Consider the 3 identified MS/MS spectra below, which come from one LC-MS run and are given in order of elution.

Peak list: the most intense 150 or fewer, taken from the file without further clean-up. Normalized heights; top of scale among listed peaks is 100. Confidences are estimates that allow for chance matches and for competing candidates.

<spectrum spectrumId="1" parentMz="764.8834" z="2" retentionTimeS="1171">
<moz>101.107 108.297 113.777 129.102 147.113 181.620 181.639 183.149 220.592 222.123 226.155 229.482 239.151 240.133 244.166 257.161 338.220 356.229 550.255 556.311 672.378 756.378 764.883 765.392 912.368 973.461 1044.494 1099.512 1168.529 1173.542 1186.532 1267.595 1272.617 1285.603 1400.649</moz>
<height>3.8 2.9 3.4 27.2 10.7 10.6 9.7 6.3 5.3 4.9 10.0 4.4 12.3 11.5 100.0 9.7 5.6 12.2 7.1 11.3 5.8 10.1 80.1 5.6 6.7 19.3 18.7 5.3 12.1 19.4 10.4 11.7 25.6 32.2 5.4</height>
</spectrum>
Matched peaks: a(1) (101.107); y(1)-H2O (129.102); y(1) (147.113); y(2)-H2O (226.155); b(2)-H2O (239.151); b(2)-NH3 (240.133); y(2) (244.166); b(2) (257.161); b(3)-H2O (338.220); b(3) (356.229); b(11)++ (550.255); b(5) (556.311); parent-NH3++ (756.378); parent++ (764.883); parent++ isotope (765.392); y(10) (973.461); y(11) (1044.494); b(11) (1099.512); b(12)-H2O (1168.529); y(12) (1173.542); b(12) (1186.532); b(13)-H2O (1267.595); y(13) (1272.617); b(13) (1285.603); y(14) (1400.649)
Interpretation: KQVEAGEDGNASVPK (0.99)
Neutral mass: 1527.752 Da; Order taken from the database: G6-A11

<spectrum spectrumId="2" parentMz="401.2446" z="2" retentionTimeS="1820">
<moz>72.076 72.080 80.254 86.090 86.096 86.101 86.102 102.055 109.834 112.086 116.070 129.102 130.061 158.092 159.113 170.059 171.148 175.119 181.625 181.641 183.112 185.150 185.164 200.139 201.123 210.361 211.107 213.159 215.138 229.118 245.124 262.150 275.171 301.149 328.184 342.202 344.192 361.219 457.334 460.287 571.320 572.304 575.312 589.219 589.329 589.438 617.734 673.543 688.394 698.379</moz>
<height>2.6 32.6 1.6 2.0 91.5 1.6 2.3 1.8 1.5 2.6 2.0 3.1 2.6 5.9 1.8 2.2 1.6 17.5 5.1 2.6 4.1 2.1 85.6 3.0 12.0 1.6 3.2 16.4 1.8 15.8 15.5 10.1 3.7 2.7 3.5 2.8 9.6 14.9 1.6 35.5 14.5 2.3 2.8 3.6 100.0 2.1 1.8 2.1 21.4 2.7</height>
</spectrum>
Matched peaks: imm. V (72.080); imm. L/I (86.096); imm. E (102.055); imm. R-NH3 (112.086); y(1)-NH3 (158.092); y(1) (175.119); a(2) (185.164); VE-CO internal (201.123); VE-H2O internal (211.107); b(2) (213.159); VE internal (229.118); y(2)-NH3 (245.124); y(2) (262.150); VEV internal (328.184); b(3) (342.202); y(3)-NH3 (344.192); y(3) (361.219); y(4) (460.287); y(5)-H2O (571.320); y(5)-NH3 (572.304); y(5) (589.329); y(6) (688.394)
Interpretation: LVEVVSR (0.99)
Neutral mass: 800.475 Da; Order taken from the database: none

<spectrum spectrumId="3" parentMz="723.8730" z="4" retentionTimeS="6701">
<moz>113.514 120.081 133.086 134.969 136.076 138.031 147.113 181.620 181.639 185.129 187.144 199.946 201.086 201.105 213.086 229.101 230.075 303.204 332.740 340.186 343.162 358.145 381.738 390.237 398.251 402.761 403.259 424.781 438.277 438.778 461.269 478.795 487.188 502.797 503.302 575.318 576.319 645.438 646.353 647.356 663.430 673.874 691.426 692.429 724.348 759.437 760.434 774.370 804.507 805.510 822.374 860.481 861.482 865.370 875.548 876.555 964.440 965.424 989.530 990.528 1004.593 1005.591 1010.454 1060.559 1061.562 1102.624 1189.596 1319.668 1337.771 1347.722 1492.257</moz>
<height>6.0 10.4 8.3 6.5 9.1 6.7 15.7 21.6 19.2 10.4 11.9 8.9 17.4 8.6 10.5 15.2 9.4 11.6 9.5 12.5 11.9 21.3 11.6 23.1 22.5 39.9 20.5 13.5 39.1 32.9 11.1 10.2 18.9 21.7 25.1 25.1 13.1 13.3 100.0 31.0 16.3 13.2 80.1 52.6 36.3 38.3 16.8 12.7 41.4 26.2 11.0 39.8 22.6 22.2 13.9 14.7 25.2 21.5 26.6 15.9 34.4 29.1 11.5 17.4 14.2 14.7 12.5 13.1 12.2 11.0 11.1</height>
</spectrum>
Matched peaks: y(1) (147.113); LA internal (185.129); AE internal (201.086); PM-CO internal (201.105); DP internal (213.086); PM internal (229.101); ND internal (230.075); y(3) (303.204); LND internal (343.162); PME internal (358.145); y(4) (390.237); b(3) (398.251); b(7)++ (402.761); b(8)++ (438.277); b(8)++ isotope (438.778); y(5) (461.269); PMEE internal (487.188); b(9)++ (502.797); b(9)++ isotope (503.302); y(6) (575.318); y(6) isotope (576.319); y(7) (646.353); y(7) isotope (647.356); a(6) (663.430); b(12)++ (673.874); b(6) (691.426); b(6) isotope (692.429); y(8) (759.437); y(8) isotope (760.434); b(7) (804.507); b(7) isotope (805.510); y(16)-H2O++ (822.374); y(9) (860.481); y(9) isotope (861.482); b(8) (875.548); b(8) isotope (876.555); y(10) (989.530); y(10) isotope (990.528); b(9) (1004.593); b(9) isotope (1005.591); y(11) (1060.559); y(11) isotope (1061.562); y(12) (1189.596)
Interpretation: QRIPPVLAELNDPMEEAETIANASGVK (0.98)
Neutral mass: 2891.463 Da; Order taken from the database: Q1-I3, P4-V6, L10-D12, P13-E15, G25-V26

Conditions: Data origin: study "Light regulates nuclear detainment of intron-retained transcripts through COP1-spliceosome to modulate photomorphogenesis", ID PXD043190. Species: Arabidopsis thaliana. Conditions of this sample: genotype: DCS2 overexpression (YFP tag); treatment: immunoprecipitation bait DCS2 (YFP tag). Cleaved with trypsin. The spectra come from Orbitrap Fusion, and fragmentation was by HCD.